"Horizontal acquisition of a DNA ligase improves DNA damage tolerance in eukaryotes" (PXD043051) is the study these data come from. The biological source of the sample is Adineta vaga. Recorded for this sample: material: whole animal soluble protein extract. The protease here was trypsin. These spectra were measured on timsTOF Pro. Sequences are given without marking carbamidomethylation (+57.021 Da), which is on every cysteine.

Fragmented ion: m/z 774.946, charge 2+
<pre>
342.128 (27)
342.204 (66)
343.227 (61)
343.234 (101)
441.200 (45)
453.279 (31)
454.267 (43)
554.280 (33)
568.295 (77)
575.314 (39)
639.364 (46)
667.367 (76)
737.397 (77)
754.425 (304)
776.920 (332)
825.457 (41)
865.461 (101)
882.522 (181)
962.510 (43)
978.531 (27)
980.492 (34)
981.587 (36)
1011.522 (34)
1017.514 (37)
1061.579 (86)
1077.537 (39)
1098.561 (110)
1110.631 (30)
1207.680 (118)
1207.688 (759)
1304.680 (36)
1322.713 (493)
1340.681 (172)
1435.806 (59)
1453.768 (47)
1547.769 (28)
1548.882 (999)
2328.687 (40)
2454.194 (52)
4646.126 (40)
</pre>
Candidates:
- LIDPEVKPWQPVK, probability 99%
Modifications: none; Elemental formula: C74H117N17O19; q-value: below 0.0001; Observed mass: 1547.877 Da; Order taken from the database: P8-Q10, P11-K13
Assignments:
1548.88 → prec
1322.71 → y11
754.43 → y6
882.52 → y7
1207.68 → y10
343.23 → y3
737.40 → y6-NH3
568.30 → b5
667.37 → b6
342.20 → b3
1435.81 → y12
441.20 → int. DPEV
454.27 → y4-NH3
981.59 → y8
453.28 → y4-H2O
1110.63 → y9
342.13 → int. DPE